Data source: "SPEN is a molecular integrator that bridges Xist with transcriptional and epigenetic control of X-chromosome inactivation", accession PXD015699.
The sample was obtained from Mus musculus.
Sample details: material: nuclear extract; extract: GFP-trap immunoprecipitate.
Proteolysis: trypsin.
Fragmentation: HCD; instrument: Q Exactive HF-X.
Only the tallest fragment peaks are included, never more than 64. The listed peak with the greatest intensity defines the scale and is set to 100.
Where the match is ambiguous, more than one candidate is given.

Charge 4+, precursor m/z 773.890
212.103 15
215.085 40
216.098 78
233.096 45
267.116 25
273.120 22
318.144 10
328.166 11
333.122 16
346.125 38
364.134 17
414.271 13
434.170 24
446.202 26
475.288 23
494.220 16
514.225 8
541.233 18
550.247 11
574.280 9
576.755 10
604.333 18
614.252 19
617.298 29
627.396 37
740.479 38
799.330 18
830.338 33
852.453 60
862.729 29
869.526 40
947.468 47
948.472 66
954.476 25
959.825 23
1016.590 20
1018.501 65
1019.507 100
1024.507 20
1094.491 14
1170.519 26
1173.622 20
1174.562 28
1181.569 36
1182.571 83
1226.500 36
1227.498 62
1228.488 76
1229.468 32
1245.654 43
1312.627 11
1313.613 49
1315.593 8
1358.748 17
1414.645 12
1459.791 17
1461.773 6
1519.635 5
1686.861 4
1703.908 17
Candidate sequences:
  SQGSTASQGSQNKQPFTIDNFEIGRPLGK - very likely
Chemical formula: C132H210N40O46
Calculated monoisotopic mass: 3091.5323 Da
Share of listed intensity explained: 26%
Backbone bonds with an ion: 12 of 28
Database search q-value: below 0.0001
Protein match: Aurora kinase B (Aurkb, O70126)
Measured neutral mass: 3091.531 Da
Residues the ladder does not order: S1-Q2, S4-Q8, G9-Q14, P15-F16, D19-N20, G24-R25, P26-K29
Fragment assignments: 216.10 [b(2)], 852.45 [y(15)++], 1245.65 [y(11)], 869.53 [y(8)], 740.48 [y(7)], 627.40 [y(6)], 959.83 [y(27)+++], 273.12 [b(3)], 1016.59 [y(9)], 1173.62 [y(21)++], 1703.91 [y(15)], 1358.75 [y(12)], 1459.79 [y(13)], 414.27 [y(4)], 514.23 [b(6)-H2O]
Further peaks fit a co-eluting peptide: MTMYADEVESQLK, 2+, precursor 772.85. Ions: 233.10 [b(2)], 364.13 [b(3)], 475.29 [y(4)], 604.33 [y(5)], 947.47 [y(8)], 1018.50 [y(9)], 1181.57 [y(10)]